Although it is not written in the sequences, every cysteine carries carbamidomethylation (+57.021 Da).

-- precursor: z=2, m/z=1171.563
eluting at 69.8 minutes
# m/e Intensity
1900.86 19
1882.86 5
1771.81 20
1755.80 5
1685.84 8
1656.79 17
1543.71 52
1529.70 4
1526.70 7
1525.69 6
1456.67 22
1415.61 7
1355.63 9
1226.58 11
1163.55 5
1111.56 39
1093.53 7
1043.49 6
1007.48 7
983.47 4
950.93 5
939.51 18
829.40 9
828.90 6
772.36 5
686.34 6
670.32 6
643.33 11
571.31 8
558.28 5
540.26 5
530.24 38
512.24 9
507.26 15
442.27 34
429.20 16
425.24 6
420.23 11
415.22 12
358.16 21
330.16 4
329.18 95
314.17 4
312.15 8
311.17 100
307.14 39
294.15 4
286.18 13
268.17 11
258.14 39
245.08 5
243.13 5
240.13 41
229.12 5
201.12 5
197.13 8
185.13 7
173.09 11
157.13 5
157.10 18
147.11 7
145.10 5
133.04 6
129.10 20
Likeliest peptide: [Carbamyl]-ITALEDISTEDGDRLYSLCK
Conf.: 0.99
Chemical formula: C98H160N26O38S
Theoretical neutral mass: 2341.1108 Da
Matched intensity: 85%
Cleavages seen: 17 of 19
Species: Homo sapiens
Explained peaks: b3-H2O = 311.17, b3 = 329.18, y13 = 1543.71, b2-H2O = 240.13, b2 = 258.14, y9 = 1111.56, y2 = 307.14, b4 = 442.27, y12 = 1456.67, LED internal = 358.16, y15 = 1771.81, a1 = 129.10, y16 = 1900.86, y7 = 939.51, b1 = 157.10, y14 = 1656.79, ALED internal = 429.20, y4 = 507.26, TAL internal = 286.18, TALE internal = 415.22, y10 = 1226.58, TAL-H2O internal = 268.17, y3 = 420.23, TA internal = 173.09, y11 = 1355.63, y14++ isotope = 829.40, b5 = 571.31, AL internal = 185.13, y13-H2O isotope = 1526.70, y1 = 147.11, y17++ = 1007.48, y5 = 670.32, b6 = 686.34, Imm-C(cam) = 133.04, y13-H2O = 1525.69, y14++ = 828.90, y16-H2O = 1882.86, DI internal = 229.12, y16++ = 950.93, y13++ = 772.36, ED internal = 245.08, AL-CO internal = 157.13, LE internal = 243.13, TA-CO internal = 145.10, IS internal = 201.12, ALE internal = 314.17

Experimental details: In terms of species, the sample is from Homo sapiens. The sample: clinical group: histologically normal; time: adult; material: CD4+ T cells; extract: basic reversed-phase peptide fractionation; method: basic reversed-phase fractionation, LTQ Orbitrap Elite; fraction: 06. Cleaved with trypsin. The data were collected using HCD fragmentation.